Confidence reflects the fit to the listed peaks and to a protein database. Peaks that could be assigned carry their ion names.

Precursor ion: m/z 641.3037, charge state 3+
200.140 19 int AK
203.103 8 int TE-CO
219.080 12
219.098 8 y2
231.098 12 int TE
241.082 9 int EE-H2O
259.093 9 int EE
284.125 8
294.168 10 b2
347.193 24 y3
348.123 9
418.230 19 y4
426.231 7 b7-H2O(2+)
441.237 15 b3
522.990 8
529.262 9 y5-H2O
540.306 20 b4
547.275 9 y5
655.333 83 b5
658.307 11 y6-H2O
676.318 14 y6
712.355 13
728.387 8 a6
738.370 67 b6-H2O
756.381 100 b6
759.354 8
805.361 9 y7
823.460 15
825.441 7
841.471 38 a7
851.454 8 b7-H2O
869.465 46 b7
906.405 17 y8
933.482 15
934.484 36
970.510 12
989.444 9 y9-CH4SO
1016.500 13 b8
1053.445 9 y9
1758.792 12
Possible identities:
1) RHFVDTIM(ox)TEEEAKAE, confident, 99%
Chemical formula: C81H128N22O30S
Precursor mass error: +0.3 ppm
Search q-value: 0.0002
Neutral mass: 1920.889 Da
Termini: one end was not made by the enzyme

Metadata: Taxonomy: Caenorhabditis elegans. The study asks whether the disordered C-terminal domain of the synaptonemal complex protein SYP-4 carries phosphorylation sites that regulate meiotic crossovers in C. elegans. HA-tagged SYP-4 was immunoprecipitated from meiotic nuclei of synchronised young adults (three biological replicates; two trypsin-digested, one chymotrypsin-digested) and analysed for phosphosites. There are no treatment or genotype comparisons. Experimental condition: strain: syp-4::ha(ie29); gfp::cosa-1(meIs8); genotype: HA-tagged SYP-4, GFP-tagged COSA-1; material: meiotic nuclei from germline; time: young adult (48 hours after L1); medium: peptone-enriched nematode growth medium with E. coli OP50; treatment: bait: anti-HA antibody (SYP-4::HA); extract: anti-HA immunoprecipitation, in-gel digestion. Digestion protease: chymotrypsin.